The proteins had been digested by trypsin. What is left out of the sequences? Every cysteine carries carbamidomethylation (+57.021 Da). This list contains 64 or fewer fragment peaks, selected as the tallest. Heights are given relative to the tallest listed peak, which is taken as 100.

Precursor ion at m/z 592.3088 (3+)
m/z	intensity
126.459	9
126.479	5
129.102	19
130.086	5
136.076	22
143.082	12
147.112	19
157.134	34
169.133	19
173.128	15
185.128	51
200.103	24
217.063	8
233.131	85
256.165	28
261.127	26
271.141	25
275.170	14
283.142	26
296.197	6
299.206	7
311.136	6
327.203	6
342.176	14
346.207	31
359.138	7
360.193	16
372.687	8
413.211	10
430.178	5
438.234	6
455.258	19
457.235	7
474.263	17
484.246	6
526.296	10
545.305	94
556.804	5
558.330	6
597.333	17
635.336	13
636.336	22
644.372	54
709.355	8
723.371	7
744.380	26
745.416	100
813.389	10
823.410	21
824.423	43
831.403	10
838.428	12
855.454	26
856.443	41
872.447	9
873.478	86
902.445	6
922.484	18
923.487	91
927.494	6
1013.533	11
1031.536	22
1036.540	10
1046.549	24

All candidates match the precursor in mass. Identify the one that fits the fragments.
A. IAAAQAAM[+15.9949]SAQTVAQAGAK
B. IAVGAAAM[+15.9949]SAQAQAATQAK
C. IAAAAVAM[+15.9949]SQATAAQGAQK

IAAAQAAM[+15.9949]SAQTVAQAGAK, candidate A. The b and y ions that match come to 18 for A, 4 for B and 7 for C.

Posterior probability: 0.99
Assignments: 147.112 is y1 | 275.170 is y3 | 346.207 is y4 | 474.263 is y5 | 545.305 is y6 | 644.372 is y7 | 745.416 is y8 | 873.478 is y9 | 1031.536 is y11 | 185.128 is b2 | 256.165 is b3 | 327.203 is b4 | 455.258 is b5 | 526.296 is b6 | 597.333 is b7 | 744.380 is b8 | 831.403 is b9 | 902.445 is b10 | 129.102 is y1-H2O | 130.086 is y1-NH3 | 457.235 is y5-NH3 | 855.454 is y9-H2O | 856.443 is y9-NH3 | 927.494 is y10-NH3 | 1013.533 is y11-H2O | 438.234 is b5-NH3 | 813.389 is b9-H2O | 157.134 is a2 | 299.206 is a4 | 143.082 is internal AA | 200.103 is internal AQ | 271.141 is internal AAQ | 342.176 is internal AAAQ